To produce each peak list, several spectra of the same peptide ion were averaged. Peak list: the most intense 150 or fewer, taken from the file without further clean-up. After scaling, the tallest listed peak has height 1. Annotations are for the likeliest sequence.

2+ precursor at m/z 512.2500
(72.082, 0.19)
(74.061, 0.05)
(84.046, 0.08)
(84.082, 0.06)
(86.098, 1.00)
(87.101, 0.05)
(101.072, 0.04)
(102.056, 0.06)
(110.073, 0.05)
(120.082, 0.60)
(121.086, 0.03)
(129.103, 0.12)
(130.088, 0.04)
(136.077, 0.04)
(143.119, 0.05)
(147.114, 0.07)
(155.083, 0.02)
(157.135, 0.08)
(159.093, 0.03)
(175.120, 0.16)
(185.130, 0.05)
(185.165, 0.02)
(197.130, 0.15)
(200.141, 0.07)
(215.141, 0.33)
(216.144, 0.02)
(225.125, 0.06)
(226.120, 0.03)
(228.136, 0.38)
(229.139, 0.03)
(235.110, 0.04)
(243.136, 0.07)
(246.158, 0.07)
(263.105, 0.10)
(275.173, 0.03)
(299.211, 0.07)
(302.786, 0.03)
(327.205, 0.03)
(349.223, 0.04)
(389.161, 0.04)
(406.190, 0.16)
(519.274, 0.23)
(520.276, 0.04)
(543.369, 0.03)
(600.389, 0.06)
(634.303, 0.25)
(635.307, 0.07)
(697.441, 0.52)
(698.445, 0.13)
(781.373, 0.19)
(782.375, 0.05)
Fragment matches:
mz,ion
175.120,y1 +R
246.158,y2 +A
406.190,y3 +C(+57.02)
519.274,y4 +L
634.303,y5 +D
781.373,y6 +F
243.136,b2 +EL
389.161,y3-NH3
225.125,b2-H2O
102.056,a1
215.141,a2
235.110,int. FD-CO
263.105,int. FD
84.046,immonium E-H2O
86.098,immonium L/I
120.082,immonium F
87.101,immonium L/I iso1
121.086,immonium F iso1
216.144,a2 iso1
520.276,y4 iso1
635.307,y5 iso1
782.375,y6 iso1
Matches: {"ELFDLC(+57.02)AR": "99%"}
PTMs: carbamidomethylation on C6 | Elemental formula: C44H70N12O14S | Theoretical neutral mass: 1022.4855 Da | Share of listed intensity explained: 60% | Stretches of unproven order: E1-L2

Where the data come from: The sample is from Escherichia coli. The technique used to fragment the peptides was HCD.